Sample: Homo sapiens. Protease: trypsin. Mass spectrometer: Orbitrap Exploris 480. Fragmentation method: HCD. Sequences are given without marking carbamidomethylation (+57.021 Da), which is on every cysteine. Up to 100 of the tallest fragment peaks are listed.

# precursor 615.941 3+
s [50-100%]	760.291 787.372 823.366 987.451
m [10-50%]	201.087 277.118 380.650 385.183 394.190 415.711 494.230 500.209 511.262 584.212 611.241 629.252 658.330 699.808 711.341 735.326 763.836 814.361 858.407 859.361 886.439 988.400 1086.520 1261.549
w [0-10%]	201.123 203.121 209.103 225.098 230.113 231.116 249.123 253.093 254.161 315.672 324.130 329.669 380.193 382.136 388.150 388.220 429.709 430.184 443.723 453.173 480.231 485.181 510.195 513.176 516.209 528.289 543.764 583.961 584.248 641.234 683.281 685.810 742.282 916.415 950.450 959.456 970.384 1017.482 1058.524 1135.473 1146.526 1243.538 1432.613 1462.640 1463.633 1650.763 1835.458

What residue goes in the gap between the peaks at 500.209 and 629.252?
The spacing comes out at 129.043. That corresponds to glutamate (E), residue mass 129.043.

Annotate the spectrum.
y4 385.18, y5 500.21, y6 629.25, y7 760.29, y7++ 380.65, y8 859.36, y8++ 430.18, y9 988.40, y10 1135.47, y14++ 823.37, b2 201.09, b6 711.34, b7 858.41, b7++ 429.71, b8 987.45, b8++ 494.23, b9 1086.52, b9++ 543.76, y3-H2O 230.11, y6-H2O 611.24, y7-H2O 742.28, y9-H2O 970.38, y14-H2O++ 814.36, a8 959.46, a9 1058.52, internal VM-CO 203.12, internal HA 209.10, internal DH-CO 225.10, internal VM 231.12, internal EF-CO 249.12, internal DH 253.09, internal PR 254.16, internal EF 277.12, internal DHA 324.13, internal EDH 382.14, internal EDHA 453.17, internal EPRQ 511.26, internal MEDH 513.18, internal PRQEF 658.33, internal PRQEFE 787.37

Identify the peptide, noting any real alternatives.
AEPRQEFEVMEDHAGT
Conf.: 0.99

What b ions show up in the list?
b2, b6, b7, b8 and b9.

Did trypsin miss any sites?
The enzyme failed to cut after R4, giving a count of 1.

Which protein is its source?
Microtubule-associated protein tau (MAPT, P10636), residues 2 to 17.